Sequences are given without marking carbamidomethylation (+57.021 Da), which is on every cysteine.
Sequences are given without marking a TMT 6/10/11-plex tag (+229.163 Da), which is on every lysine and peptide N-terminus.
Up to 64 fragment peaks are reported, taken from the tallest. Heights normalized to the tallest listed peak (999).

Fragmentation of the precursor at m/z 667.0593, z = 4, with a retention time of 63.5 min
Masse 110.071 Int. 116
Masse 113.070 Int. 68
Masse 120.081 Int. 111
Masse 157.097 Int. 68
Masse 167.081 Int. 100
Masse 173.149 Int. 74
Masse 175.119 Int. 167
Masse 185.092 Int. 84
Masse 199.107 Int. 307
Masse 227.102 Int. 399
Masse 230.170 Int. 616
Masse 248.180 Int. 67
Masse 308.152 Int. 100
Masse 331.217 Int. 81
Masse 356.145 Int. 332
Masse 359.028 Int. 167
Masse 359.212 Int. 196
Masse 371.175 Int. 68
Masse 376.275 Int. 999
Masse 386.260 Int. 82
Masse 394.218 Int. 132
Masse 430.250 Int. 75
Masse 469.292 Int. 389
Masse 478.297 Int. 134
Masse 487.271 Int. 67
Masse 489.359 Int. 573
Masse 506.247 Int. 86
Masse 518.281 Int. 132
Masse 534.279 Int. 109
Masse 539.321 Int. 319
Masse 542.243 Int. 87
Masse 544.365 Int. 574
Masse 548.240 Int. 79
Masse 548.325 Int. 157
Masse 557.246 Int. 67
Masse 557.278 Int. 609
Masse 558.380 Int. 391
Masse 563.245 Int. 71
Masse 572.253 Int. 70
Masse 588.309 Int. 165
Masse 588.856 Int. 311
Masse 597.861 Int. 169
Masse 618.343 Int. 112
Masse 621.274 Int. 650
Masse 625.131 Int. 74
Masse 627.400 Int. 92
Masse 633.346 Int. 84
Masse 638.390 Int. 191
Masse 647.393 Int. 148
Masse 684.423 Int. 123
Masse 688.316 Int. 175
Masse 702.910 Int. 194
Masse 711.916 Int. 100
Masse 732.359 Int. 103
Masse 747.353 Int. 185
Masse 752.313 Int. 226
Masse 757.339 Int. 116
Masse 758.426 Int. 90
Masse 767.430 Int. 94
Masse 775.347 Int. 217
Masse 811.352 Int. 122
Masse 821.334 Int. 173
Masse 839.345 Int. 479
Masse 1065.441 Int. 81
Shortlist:
1. EM[+15.9949]DMSPEEVVAS[+79.9663]PRAS[+79.9663]PAK [favoured, 65%]
2. EM[+15.9949]DMS[+79.9663]PEEVVASPRAS[+79.9663]PAK [outside chance, 30%]
Localization is not certain.
Source protein: E3 ubiquitin-protein ligase TRIM32 (TRIM32, Q13049); Organism: Homo sapiens; Neutral mass: 2664.208 Da
Fragment annotation (first sequence): 376.275 = y1; 544.365 = y3; 518.281 = y7(2+); 359.212 = b1; 506.247 = b2; 621.274 = b3; 752.313 = b4; 839.345 = b5; 1065.441 = b7; 684.423 = y5-H3PO4; 469.292 = y7-H3PO4(2+); 588.309 = y9-H3PO4(2+); 557.278 = b3-CH4SO; 688.316 = b4-CH4SO; 775.347 = b5-CH4SO; 821.334 = b5-H2O; 331.217 = a1; 811.352 = a5; 356.145 = PEE internal; 230.170 = cleaved tag

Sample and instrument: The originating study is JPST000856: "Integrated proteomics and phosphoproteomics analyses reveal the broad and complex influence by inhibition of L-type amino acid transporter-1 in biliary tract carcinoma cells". Sample source (organism): Homo sapiens. Digestion enzyme: trypsin. MS instrument: Q Exactive.